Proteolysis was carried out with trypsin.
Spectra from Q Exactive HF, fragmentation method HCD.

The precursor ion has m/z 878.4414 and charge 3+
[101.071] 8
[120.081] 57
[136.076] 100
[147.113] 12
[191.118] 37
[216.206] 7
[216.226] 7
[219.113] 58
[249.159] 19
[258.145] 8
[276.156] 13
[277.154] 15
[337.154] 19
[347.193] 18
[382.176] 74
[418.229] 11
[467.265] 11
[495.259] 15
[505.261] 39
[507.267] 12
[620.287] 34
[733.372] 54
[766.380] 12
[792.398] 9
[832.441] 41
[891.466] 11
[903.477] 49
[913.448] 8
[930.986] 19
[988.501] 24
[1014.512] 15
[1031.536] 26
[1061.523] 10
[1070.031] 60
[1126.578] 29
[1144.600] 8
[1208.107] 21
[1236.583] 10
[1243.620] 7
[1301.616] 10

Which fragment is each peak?
y1: 147.113
y2: 276.156
y3: 347.193
y4: 418.229
y5: 505.261
y6: 620.287
y7: 733.372
y8: 832.441
y9: 903.477
y10: 1031.536
y18 2+: 930.986
y19 2+: 988.501
y20 2+: 1070.031
y21 2+: 1126.578
y22 2+: 1208.107
y23 2+: 1243.620
b2: 219.113
b3: 382.176
b4: 495.259
b11: 1301.616
y2-H2O: 258.145
y10-NH3: 1014.512
y10-H2O 2+: 507.267
y20-NH3 2+: 1061.523
a2: 191.118
a4: 467.265
internal-YL-CO: 249.159
internal-YL: 277.154
immonium Q: 101.071
immonium F: 120.081
immonium Y: 136.076

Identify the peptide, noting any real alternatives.
FAYLYDSDRGLSTLQAVLDSAAEK
Confidence: 0.99

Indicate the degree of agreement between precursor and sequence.
m/z (calc) = 878.4413; error = +0.1 ppm.

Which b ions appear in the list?
b2, b3, b4 and b11.

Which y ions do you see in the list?
y1, y2, y3, y4, y5, y6, y7, y8, y9, y10, y18, y19, y20, y21, y22 and y23.